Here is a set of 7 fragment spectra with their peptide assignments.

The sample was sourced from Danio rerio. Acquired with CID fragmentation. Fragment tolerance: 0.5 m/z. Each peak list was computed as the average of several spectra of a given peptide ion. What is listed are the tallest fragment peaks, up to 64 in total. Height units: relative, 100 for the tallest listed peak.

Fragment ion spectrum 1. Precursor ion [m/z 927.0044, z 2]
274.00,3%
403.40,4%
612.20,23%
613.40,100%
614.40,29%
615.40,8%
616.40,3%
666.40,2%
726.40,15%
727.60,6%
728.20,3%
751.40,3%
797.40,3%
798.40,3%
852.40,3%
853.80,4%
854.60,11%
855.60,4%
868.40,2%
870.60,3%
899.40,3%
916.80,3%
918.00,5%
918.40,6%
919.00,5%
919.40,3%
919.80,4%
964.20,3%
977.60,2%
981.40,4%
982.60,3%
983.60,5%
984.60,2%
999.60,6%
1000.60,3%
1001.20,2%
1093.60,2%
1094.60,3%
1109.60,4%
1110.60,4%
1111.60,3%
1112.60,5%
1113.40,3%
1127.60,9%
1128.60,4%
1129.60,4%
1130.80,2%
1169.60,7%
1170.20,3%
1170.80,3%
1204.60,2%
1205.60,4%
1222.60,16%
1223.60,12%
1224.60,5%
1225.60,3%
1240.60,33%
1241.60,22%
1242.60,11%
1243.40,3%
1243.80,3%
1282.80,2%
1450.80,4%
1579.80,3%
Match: IQTLDLGEEGAIPLEVR (confidence 0.99)
Fragment matches:
274.00,3% unknown
403.40,4% y3
612.20,23% unknown
613.40,100% y5
614.40,29% y5 M+1
615.40,8% unknown
616.40,3% unknown
666.40,2% b6-H2O
726.40,15% y6
727.60,6% y6 M+1
728.20,3% unknown
751.40,3% unknown
797.40,3% unknown
798.40,3% unknown
852.40,3% b8-H2O
853.80,4% unknown
854.60,11% y8
855.60,4% y8 M+1
868.40,2% unknown
870.60,3% unknown
899.40,3% unknown
916.80,3% unknown
918.00,5% precursor-H2O 2+
918.40,6% unknown
919.00,5% unknown
919.40,3% unknown
919.80,4% unknown
964.20,3% unknown
977.60,2% unknown
981.40,4% unknown
982.60,3% unknown
983.60,5% y9
984.60,2% y9 M+1
999.60,6% b9
1000.60,3% b9 M+1
1001.20,2% unknown
1093.60,2% unknown
1094.60,3% y10-H2O
1109.60,4% b11-H2O
1110.60,4% unknown
1111.60,3% unknown
1112.60,5% y10
1113.40,3% y10 M+1
1127.60,9% b11
1128.60,4% b11 M+1
1129.60,4% unknown
1130.80,2% unknown
1169.60,7% y11
1170.20,3% unknown
1170.80,3% unknown
1204.60,2% unknown
1205.60,4% unknown
1222.60,16% b12-H2O
1223.60,12% unknown
1224.60,5% unknown
1225.60,3% unknown
1240.60,33% b12
1241.60,22% b12 M+1
1242.60,11% unknown
1243.40,3% unknown
1243.80,3% unknown
1282.80,2% y12
1450.80,4% b14
1579.80,3% b15

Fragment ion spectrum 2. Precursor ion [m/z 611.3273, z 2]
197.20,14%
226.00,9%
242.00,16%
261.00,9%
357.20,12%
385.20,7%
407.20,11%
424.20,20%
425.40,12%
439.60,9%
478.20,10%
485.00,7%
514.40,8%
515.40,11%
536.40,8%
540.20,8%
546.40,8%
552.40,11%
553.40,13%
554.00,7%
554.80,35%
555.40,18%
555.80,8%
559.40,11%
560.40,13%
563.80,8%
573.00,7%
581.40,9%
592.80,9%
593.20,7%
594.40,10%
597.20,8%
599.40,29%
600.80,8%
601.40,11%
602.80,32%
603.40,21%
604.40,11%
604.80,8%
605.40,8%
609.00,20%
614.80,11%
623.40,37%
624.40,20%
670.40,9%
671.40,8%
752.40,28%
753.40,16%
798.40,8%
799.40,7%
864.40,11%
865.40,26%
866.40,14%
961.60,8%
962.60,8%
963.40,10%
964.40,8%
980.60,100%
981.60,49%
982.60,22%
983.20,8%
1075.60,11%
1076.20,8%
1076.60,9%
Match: IKDLEAQYNK (confidence 0.99)
Fragment matches:
197.20,14% unknown
226.00,9% unknown
242.00,16% b2
261.00,9% y2
357.20,12% b3
385.20,7% unknown
407.20,11% y3-NH3
424.20,20% y3
425.40,12% unknown
439.60,9% unknown
478.20,10% unknown
485.00,7% unknown
514.40,8% unknown
515.40,11% unknown
536.40,8% unknown
540.20,8% unknown
546.40,8% unknown
552.40,11% y4
553.40,13% unknown
554.00,7% unknown
554.80,35% y9 2+
555.40,18% unknown
555.80,8% unknown
559.40,11% unknown
560.40,13% unknown
563.80,8% unknown
573.00,7% unknown
581.40,9% b5-H2O
592.80,9% unknown
593.20,7% unknown
594.40,10% unknown
597.20,8% unknown
599.40,29% b5
600.80,8% unknown
601.40,11% unknown
602.80,32% precursor-H2O 2+
603.40,21% unknown
604.40,11% unknown
604.80,8% unknown
605.40,8% unknown
609.00,20% unknown
614.80,11% unknown
623.40,37% y5
624.40,20% unknown
670.40,9% b6
671.40,8% unknown
752.40,28% y6
753.40,16% y6 M+1
798.40,8% b7
799.40,7% unknown
864.40,11% unknown
865.40,26% y7
866.40,14% y7 M+1
961.60,8% b8
962.60,8% unknown
963.40,10% unknown
964.40,8% unknown
980.60,100% y8
981.60,49% y8 M+1
982.60,22% unknown
983.20,8% unknown
1075.60,11% b9
1076.20,8% unknown
1076.60,9% unknown

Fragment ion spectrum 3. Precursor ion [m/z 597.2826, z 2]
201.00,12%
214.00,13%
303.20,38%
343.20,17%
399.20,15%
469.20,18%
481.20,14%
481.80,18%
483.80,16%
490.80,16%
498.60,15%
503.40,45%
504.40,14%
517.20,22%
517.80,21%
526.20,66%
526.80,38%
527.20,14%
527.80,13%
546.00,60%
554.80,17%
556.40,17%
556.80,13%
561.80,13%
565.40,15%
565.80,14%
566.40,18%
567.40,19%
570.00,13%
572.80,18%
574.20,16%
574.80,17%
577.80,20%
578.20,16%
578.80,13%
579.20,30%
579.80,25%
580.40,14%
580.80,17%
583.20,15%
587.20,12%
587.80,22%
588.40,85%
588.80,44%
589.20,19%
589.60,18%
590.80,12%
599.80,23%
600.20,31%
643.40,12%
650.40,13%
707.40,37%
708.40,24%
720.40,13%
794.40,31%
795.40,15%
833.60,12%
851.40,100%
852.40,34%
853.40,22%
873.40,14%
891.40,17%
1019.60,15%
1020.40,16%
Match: AAAEGSGM(+15.99)SIQR (confidence 0.99)
Fragment matches:
201.00,12% unknown
214.00,13% b3
303.20,38% y2
343.20,17% b4
399.20,15% unknown
469.20,18% b6-H2O
481.20,14% unknown
481.80,18% unknown
483.80,16% unknown
490.80,16% y9 2+
498.60,15% unknown
503.40,45% y4
504.40,14% y4 M+1
517.20,22% unknown
517.80,21% unknown
526.20,66% b7-H2O or y10 2+
526.80,38% unknown
527.20,14% unknown
527.80,13% unknown
546.00,60% unknown
554.80,17% unknown
556.40,17% unknown
556.80,13% unknown
561.80,13% y11 2+
565.40,15% unknown
565.80,14% unknown
566.40,18% unknown
567.40,19% unknown
570.00,13% unknown
572.80,18% unknown
574.20,16% unknown
574.80,17% unknown
577.80,20% unknown
578.20,16% unknown
578.80,13% unknown
579.20,30% unknown
579.80,25% unknown
580.40,14% unknown
580.80,17% unknown
583.20,15% unknown
587.20,12% unknown
587.80,22% unknown
588.40,85% precursor-H2O 2+
588.80,44% unknown
589.20,19% unknown
589.60,18% unknown
590.80,12% unknown
599.80,23% unknown
600.20,31% unknown
643.40,12% unknown
650.40,13% y5
707.40,37% y6
708.40,24% unknown
720.40,13% unknown
794.40,31% y7
795.40,15% y7 M+1
833.60,12% unknown
851.40,100% y8
852.40,34% y8 M+1
853.40,22% unknown
873.40,14% b10-H2O
891.40,17% b10
1019.60,15% b11
1020.40,16% unknown

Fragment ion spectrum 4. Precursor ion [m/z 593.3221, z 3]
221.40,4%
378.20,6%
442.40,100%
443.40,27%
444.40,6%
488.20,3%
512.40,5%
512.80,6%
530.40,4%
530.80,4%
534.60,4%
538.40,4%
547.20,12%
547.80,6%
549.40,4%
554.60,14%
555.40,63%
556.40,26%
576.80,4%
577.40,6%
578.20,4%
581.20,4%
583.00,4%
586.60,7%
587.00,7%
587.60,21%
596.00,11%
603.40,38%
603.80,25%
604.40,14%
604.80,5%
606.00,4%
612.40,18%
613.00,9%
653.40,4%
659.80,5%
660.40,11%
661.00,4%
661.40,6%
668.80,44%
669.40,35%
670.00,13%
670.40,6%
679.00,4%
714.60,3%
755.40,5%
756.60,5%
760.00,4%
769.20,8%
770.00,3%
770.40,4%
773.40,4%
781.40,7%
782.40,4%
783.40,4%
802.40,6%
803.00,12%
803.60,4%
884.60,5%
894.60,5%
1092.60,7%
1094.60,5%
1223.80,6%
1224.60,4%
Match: IQYSSAMLESLLPGIR (confidence 0.90)
Fragment matches:
221.40,4% unknown
378.20,6% unknown
442.40,100% y4
443.40,27% y4 M+1
444.40,6% unknown
488.20,3% unknown
512.40,5% b9 2+
512.80,6% unknown
530.40,4% unknown
530.80,4% unknown
534.60,4% unknown
538.40,4% y5-NH3
547.20,12% b10-H2O 2+
547.80,6% unknown
549.40,4% unknown
554.60,14% unknown
555.40,63% y5
556.40,26% y5 M+1
576.80,4% unknown
577.40,6% unknown
578.20,4% unknown
581.20,4% unknown
583.00,4% unknown
586.60,7% unknown
587.00,7% unknown
587.60,21% precursor-H2O 3+
596.00,11% unknown
603.40,38% b11-H2O 2+
603.80,25% unknown
604.40,14% unknown
604.80,5% unknown
606.00,4% unknown
612.40,18% b11 2+
613.00,9% unknown
653.40,4% unknown
659.80,5% unknown
660.40,11% unknown
661.00,4% unknown
661.40,6% unknown
668.80,44% b12 2+ or y6
669.40,35% unknown
670.00,13% unknown
670.40,6% unknown
679.00,4% unknown
714.60,3% unknown
755.40,5% unknown
756.60,5% unknown
760.00,4% unknown
769.20,8% y14 2+
770.00,3% unknown
770.40,4% unknown
773.40,4% unknown
781.40,7% b7
782.40,4% b7 M+1
783.40,4% unknown
802.40,6% unknown
803.00,12% unknown
803.60,4% unknown
884.60,5% y8
894.60,5% b8
1092.60,7% b10-H2O
1094.60,5% unknown
1223.80,6% b11
1224.60,4% unknown

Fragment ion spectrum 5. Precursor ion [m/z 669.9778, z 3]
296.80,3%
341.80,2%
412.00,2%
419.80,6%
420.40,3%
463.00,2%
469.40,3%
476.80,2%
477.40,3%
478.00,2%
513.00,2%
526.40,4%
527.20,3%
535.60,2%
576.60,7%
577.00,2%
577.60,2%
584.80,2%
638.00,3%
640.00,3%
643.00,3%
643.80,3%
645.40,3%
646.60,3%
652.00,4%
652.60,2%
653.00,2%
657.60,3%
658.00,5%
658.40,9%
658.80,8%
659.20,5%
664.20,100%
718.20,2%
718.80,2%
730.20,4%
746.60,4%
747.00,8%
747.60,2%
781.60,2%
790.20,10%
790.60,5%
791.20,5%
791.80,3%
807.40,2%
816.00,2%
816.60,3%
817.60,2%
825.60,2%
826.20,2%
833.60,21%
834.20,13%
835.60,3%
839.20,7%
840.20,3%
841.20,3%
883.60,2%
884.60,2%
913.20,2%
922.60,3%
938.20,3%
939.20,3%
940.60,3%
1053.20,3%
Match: QGGVSSGFNHVVSNEM(+15.99)NTK (confidence 0.99)
Fragment matches:
296.80,3% unknown
341.80,2% unknown
412.00,2% unknown
419.80,6% unknown
420.40,3% unknown
463.00,2% unknown
469.40,3% unknown
476.80,2% unknown
477.40,3% unknown
478.00,2% unknown
513.00,2% unknown
526.40,4% unknown
527.20,3% unknown
535.60,2% unknown
576.60,7% unknown
577.00,2% unknown
577.60,2% unknown
584.80,2% unknown
638.00,3% unknown
640.00,3% unknown
643.00,3% unknown
643.80,3% unknown
645.40,3% unknown
646.60,3% unknown
652.00,4% unknown
652.60,2% unknown
653.00,2% unknown
657.60,3% unknown
658.00,5% unknown
658.40,9% unknown
658.80,8% unknown
659.20,5% unknown
664.20,100% precursor-H2O 3+
718.20,2% y12 2+
718.80,2% unknown
730.20,4% unknown
746.60,4% unknown
747.00,8% y13 2+
747.60,2% unknown
781.60,2% unknown
790.20,10% y14 2+
790.60,5% unknown
791.20,5% unknown
791.80,3% unknown
807.40,2% unknown
816.00,2% unknown
816.60,3% unknown
817.60,2% unknown
825.60,2% unknown
826.20,2% unknown
833.60,21% y15 2+
834.20,13% b9
835.60,3% unknown
839.20,7% y7
840.20,3% y7 M+1
841.20,3% unknown
883.60,2% unknown
884.60,2% unknown
913.20,2% unknown
922.60,3% unknown
938.20,3% y8
939.20,3% unknown
940.60,3% unknown
1053.20,3% unknown

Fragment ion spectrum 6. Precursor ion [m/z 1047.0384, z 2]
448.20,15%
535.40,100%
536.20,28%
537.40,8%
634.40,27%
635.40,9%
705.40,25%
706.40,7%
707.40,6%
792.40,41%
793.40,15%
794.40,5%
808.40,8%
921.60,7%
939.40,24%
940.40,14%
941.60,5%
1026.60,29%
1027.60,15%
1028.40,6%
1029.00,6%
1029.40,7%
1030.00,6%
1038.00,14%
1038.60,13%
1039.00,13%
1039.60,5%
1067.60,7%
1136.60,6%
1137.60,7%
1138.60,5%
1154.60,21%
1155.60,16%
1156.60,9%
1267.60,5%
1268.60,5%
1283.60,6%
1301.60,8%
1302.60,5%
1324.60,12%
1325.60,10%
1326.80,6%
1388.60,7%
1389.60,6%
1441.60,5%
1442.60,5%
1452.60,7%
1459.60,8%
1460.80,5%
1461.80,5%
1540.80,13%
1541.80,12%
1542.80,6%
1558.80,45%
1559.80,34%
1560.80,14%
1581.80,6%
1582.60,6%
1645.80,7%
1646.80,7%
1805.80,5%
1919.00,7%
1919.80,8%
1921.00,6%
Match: EVAVIEQGLQSFSAVSC(+57.02)IR (confidence 0.99)
Fragment matches:
448.20,15% y3
535.40,100% y4
536.20,28% unknown
537.40,8% unknown
634.40,27% y5
635.40,9% y5 M+1
705.40,25% y6
706.40,7% y6 M+1
707.40,6% unknown
792.40,41% y7
793.40,15% y7 M+1
794.40,5% unknown
808.40,8% b8-H2O
921.60,7% unknown
939.40,24% y8 or b9
940.40,14% unknown
941.60,5% unknown
1026.60,29% y9
1027.60,15% y9 M+1
1028.40,6% unknown
1029.00,6% unknown
1029.40,7% unknown
1030.00,6% unknown
1038.00,14% precursor-H2O 2+
1038.60,13% unknown
1039.00,13% unknown
1039.60,5% unknown
1067.60,7% b10
1136.60,6% unknown
1137.60,7% unknown
1138.60,5% unknown
1154.60,21% y10 or b11
1155.60,16% unknown
1156.60,9% unknown
1267.60,5% y11
1268.60,5% y11 M+1
1283.60,6% b12-H2O
1301.60,8% b12
1302.60,5% b12 M+1
1324.60,12% y12
1325.60,10% y12 M+1
1326.80,6% unknown
1388.60,7% b13
1389.60,6% b13 M+1
1441.60,5% b14-H2O
1442.60,5% unknown
1452.60,7% y13
1459.60,8% b14
1460.80,5% unknown
1461.80,5% unknown
1540.80,13% b15-H2O
1541.80,12% unknown
1542.80,6% unknown
1558.80,45% b15
1559.80,34% b15 M+1
1560.80,14% unknown
1581.80,6% y14
1582.60,6% unknown
1645.80,7% b16
1646.80,7% b16 M+1
1805.80,5% b17
1919.00,7% b18
1919.80,8% b18 M+1
1921.00,6% unknown

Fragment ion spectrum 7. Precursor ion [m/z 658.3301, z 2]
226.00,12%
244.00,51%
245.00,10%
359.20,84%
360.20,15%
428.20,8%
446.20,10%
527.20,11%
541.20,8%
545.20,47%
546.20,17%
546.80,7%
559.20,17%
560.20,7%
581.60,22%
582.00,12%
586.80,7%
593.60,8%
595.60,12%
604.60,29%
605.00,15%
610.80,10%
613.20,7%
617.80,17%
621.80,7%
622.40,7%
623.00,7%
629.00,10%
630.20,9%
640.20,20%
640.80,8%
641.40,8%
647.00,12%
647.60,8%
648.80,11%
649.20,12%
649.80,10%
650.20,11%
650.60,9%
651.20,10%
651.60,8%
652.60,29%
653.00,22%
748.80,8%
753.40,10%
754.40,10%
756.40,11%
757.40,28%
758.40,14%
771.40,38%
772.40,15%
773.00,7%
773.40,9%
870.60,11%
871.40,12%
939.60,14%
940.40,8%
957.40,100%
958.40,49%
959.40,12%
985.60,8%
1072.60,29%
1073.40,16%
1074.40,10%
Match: GSDADLVIWDPK (confidence 0.99)
Fragment matches:
226.00,12% unknown
244.00,51% y2
245.00,10% unknown
359.20,84% y3
360.20,15% y3 M+1
428.20,8% b5-H2O
446.20,10% b5
527.20,11% y4-H2O
541.20,8% b6-H2O
545.20,47% y4
546.20,17% y4 M+1
546.80,7% unknown
559.20,17% b6
560.20,7% b6 M+1
581.60,22% unknown
582.00,12% unknown
586.80,7% y10 2+
593.60,8% unknown
595.60,12% unknown
604.60,29% unknown
605.00,15% unknown
610.80,10% unknown
613.20,7% unknown
617.80,17% unknown
621.80,7% unknown
622.40,7% unknown
623.00,7% unknown
629.00,10% unknown
630.20,9% unknown
640.20,20% unknown
640.80,8% unknown
641.40,8% unknown
647.00,12% unknown
647.60,8% unknown
648.80,11% unknown
649.20,12% precursor-H2O 2+
649.80,10% unknown
650.20,11% unknown
650.60,9% unknown
651.20,10% unknown
651.60,8% unknown
652.60,29% unknown
653.00,22% unknown
748.80,8% unknown
753.40,10% b8-H2O
754.40,10% unknown
756.40,11% unknown
757.40,28% y6
758.40,14% y6 M+1
771.40,38% b8
772.40,15% b8 M+1
773.00,7% unknown
773.40,9% unknown
870.60,11% y7
871.40,12% unknown
939.60,14% unknown
940.40,8% unknown
957.40,100% b9
958.40,49% b9 M+1
959.40,12% unknown
985.60,8% y8
1072.60,29% b10
1073.40,16% b10 M+1
1074.40,10% unknown